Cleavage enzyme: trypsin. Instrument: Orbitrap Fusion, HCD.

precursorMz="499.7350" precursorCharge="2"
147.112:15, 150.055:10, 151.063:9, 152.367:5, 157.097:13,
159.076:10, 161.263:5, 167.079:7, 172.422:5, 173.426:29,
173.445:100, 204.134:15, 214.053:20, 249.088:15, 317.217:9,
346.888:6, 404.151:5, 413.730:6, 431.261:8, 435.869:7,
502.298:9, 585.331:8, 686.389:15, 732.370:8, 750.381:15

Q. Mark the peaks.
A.
  147.112 y1
  204.134 y2
  249.088 b2
  317.217 y3
  431.261 y4
  502.298 y5
  585.331 y6-CH4SO
  732.370 y7-H2O
  750.381 y7

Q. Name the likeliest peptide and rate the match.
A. TM[Oxidation]TM[Oxidation]ANLGK
How sure: very high

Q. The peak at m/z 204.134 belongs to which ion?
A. The ion observed at m/z 204.134 is y2. It represents the last 2 residues (GK), charge 1+.